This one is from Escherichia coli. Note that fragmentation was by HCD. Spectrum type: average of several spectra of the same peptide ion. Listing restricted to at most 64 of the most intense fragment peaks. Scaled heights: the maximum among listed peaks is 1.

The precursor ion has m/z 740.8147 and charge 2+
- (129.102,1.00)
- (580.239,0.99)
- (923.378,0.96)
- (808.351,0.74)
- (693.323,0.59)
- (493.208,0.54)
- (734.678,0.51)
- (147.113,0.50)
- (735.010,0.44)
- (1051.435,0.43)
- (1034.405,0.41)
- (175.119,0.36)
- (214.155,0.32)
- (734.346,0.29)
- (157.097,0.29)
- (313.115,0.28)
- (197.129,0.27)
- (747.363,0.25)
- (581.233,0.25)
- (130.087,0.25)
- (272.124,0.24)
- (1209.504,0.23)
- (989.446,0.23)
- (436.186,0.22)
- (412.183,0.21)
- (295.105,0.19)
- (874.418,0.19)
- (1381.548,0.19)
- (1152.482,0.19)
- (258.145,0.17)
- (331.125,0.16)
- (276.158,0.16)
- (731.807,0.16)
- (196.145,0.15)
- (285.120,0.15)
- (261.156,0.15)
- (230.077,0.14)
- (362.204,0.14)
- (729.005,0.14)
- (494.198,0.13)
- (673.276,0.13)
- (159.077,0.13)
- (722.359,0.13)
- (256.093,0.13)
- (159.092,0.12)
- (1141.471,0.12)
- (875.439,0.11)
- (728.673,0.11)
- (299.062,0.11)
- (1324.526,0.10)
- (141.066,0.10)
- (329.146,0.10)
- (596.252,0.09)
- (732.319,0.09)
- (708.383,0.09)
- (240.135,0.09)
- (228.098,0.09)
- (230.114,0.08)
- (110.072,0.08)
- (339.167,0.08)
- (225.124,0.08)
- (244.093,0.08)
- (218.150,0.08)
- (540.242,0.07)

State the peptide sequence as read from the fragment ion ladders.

The 2+ precursor ion, m/z 740.8147, has neutral mass 1479.615 Da.

Start at 19.018 (water plus a proton) and follow the y series from the C-terminus:
y1 147.113: +128.095 = K
y2 276.158: +129.045 = E
y? 436.186: +160.028 = possibly C + G (order not shown)
y? 493.208: +57.022 = G
y? 580.239: +87.031 = S
y? 693.323: +113.084 = L/I
y? 808.351: +115.028 = tentatively D
y? 923.378: +115.027 = D
y? 1051.435: +128.057 = Q
y? 1152.482: +101.047 = T
y? 1209.504: +57.022 = G
y? 1324.526: +115.022 = D
y? 1381.548: +57.022 = G
From the end of the y ladder to the whole peptide (MH+): 99.07 = V

b ions: N-terminus first, starting mass one proton (1.007):
b? 157.097: +156.090 = possibly R, or G + V (order not shown)
b? 272.124: +115.027 = D
b? 329.146: +57.022 = G
b? 673.276: +344.130 = a gap, left open

Partial sequence: VGDGTQD<gap 115.028>LSG<gap 160.028>EK. L is written for L/I.

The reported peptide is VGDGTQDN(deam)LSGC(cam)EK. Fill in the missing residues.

The gap of 115.028 is N(deam), calculated 115.027.
The gap of 160.028 is C(cam), calculated 160.031.
Whole peptide: calculated 1479.615 Da, measured 1479.615.

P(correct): 99%
Annotated peaks:
129.10: a2
580.24: y5
923.38: y8
808.35: y7
693.32: y6
493.21: y4
147.11: y1
1051.44: y9
1034.41: y9-NH3
157.10: b2
581.23: y5 isotope
130.09: y1-NH3
272.12: b3
1209.50: y11
436.19: y3
412.18: b5-H2O
1381.55: y13
1152.48: y10
258.15: y2-H2O
331.13: int(GDGT)
276.16: y2
731.81: precursor-H2O 2+
230.08: int(GDG)
673.28: b7
159.08: int(GT)
1324.53: y12
141.07: int(GT-H2O)
329.15: b4
596.25: y11-H2O 2+
732.32: precursor-H2O 2+ isotope
230.11: int(TQ)
244.09: int(QD)
540.24: b6-H2O